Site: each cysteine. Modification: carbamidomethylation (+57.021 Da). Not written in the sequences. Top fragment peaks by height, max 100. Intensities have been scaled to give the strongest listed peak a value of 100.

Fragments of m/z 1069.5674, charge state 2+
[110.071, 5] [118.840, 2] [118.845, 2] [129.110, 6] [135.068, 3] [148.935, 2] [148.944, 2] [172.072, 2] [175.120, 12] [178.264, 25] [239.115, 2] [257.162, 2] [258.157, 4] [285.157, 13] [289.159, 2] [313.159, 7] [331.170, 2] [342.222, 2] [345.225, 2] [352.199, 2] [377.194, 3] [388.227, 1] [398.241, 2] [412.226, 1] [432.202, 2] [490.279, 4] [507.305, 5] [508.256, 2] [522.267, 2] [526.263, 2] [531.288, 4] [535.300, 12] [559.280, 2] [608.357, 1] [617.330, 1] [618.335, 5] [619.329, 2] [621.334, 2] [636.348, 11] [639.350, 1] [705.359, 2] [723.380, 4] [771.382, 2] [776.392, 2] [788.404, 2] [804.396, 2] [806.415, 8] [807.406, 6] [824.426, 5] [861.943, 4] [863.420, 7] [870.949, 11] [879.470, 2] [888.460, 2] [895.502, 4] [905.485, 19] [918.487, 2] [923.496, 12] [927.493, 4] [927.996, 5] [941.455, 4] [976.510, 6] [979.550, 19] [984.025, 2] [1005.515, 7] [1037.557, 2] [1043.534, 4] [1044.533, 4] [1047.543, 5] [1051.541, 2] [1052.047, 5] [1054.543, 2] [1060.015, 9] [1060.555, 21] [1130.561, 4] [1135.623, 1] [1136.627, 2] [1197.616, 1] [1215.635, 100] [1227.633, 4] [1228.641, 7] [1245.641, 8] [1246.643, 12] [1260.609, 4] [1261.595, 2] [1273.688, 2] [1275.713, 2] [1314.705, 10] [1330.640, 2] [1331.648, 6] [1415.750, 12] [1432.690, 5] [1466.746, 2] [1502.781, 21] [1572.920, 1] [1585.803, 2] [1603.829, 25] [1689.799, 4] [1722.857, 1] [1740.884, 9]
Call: NGILHTSTVPAAISATTGEAAR
Conf.: 0.99
Next best: nothing close
Monoisotopic mass: 2137.1127 Da
Precursor mass error: +3.5 ppm
Matched intensity: 63%
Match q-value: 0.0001
Observed mass: 2137.120 Da
Fragment matches: y1 +R 175.120, y7 705.359, y8 +A 776.392, y9 +S 863.420, y10 +I 976.510, y11 +A 1047.543, y13 +PA 1215.635, y14 +V 1314.705, y15 +T 1415.750, y16 +S 1502.781, y17 +T 1603.829, y18 +H 1740.884, y18++ 870.949, y19++ +L 927.493, y20++ +I 984.025, b2 +NG 172.072, b3 +I 285.157, b4 +L 398.241, b5 +H 535.300, b6 +T 636.348, b7 +S 723.380, b8 +T 824.426, b9 +V 923.496, b13 1275.713, y13-H2O 1197.616, y18-H2O++ 861.943, y19-H2O++ 918.487, b6-H2O 618.335, b8-H2O 806.415, b8-NH3 807.406, b9-H2O 905.485, a3 257.162, a5 507.305, a6 608.357, a9 895.502, precursor-H2O++ 1060.555, internal HT 239.115, internal LHT 352.199, imm. H 110.071, y19++ iso1 927.996

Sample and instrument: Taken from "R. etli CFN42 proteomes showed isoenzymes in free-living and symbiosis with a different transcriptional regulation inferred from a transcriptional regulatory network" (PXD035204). Biological source: Rhizobium etli CFN 42. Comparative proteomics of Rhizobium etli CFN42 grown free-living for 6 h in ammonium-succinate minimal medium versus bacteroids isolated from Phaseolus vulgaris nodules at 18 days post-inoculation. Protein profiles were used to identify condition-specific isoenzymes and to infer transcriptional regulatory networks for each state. Sample details: strain: CFN42; material: free-living cells; setting: free-living culture; time: 6 h growth; medium: minimal medium with ammonium chloride and succinate. The enzyme used for digestion was trypsin. Peptides were fragmented with HCD and the spectra were recorded on LTQ.